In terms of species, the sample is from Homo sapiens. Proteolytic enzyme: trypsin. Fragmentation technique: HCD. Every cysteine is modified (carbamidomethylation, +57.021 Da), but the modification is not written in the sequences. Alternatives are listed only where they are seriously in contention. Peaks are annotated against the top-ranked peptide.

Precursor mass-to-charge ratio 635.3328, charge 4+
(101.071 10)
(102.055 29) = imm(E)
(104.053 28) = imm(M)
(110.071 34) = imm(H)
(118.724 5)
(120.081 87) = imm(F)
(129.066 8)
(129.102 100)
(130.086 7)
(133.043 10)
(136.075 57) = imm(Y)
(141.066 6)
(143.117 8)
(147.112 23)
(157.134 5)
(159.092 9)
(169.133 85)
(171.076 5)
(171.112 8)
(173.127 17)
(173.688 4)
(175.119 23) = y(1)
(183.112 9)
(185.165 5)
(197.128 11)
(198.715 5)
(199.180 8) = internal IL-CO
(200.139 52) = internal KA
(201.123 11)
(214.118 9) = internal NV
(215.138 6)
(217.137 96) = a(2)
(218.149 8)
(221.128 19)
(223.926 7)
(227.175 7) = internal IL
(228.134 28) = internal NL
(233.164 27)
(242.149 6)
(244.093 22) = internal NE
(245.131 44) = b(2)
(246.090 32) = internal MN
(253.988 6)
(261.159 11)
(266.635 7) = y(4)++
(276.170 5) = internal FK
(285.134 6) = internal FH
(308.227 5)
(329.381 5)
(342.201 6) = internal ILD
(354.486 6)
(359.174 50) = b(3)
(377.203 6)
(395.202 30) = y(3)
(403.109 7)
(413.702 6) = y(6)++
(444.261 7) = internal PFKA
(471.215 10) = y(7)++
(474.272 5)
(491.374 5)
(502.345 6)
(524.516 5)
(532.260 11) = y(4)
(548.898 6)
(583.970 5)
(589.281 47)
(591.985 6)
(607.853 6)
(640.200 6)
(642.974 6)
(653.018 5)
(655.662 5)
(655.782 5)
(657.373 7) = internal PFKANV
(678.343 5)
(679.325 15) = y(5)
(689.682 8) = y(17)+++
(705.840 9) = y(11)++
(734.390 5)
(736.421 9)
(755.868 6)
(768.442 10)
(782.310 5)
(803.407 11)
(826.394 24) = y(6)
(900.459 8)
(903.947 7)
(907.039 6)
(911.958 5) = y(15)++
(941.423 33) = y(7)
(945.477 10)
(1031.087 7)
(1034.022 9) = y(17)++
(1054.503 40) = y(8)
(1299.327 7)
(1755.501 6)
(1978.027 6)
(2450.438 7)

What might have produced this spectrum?
IMNLPFKANVNEILDFFHGYR [very strong, 99%]